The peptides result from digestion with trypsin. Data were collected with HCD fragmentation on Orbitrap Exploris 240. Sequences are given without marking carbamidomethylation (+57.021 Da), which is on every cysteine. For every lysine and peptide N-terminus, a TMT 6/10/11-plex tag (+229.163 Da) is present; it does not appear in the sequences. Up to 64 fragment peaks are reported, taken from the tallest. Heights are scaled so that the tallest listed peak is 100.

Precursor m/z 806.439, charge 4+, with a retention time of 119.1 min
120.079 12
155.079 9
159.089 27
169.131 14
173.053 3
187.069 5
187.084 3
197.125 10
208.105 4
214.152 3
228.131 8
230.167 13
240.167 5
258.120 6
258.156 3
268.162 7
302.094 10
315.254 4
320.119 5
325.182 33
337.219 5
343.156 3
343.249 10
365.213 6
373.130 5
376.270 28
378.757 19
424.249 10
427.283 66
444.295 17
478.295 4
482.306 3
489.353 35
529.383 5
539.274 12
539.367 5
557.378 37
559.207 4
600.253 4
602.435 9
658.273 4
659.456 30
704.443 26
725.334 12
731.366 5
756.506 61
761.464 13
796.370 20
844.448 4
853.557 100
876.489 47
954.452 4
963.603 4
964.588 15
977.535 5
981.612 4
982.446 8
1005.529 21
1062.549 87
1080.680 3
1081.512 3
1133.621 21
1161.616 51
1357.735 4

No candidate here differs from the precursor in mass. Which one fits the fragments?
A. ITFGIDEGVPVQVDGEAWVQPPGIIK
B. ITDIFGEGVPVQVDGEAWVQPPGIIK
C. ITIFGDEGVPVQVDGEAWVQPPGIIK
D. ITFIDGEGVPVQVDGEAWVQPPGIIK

ITIFGDEGVPVQVDGEAWVQPPGIIK, labeled C.

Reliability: almost certain
Ions assigned: 853.557 [y6], 1062.549 [b8], 427.283 [y6(2+)], 756.506 [y5], 1161.616 [b9], 876.489 [b6], 557.378 [b3], 489.353 [y2], 325.182 [internal-PVQ], 659.456 [y4], 376.270 [y1], 159.089 [imm(W)], 704.443 [b4], 1133.621 [a9], 1005.529 [b7], 378.757 [y5(2+)], 444.295 [b2], 964.588 [y7-17], 169.131 [internal-VP-28], 230.167 [intact tag], 761.464 [b5], 120.079 [imm(F)], 539.274 [internal-PVQVD], 424.249 [internal-VPVQ], 343.249 [b1], 197.125 [internal-VP], 302.094 [internal-GDE], 155.079 [internal-PG], 602.435 [y3], 228.131 [internal-VQ], 268.162 [internal-PGI], 365.213 [internal-PPGI], 258.120 [internal-AW], 373.130 [internal-DGEA], 539.367 [b3-18], 529.383 [a3], 187.069 [internal-EG], 320.119 [internal-FGD], 977.535 [a7], 478.295 [internal-PPGII], 981.612 [y7], 315.254 [a1], 1357.735 [b11], 1080.680 [y8], 173.053 [internal-GD], 343.156 [internal-QVD]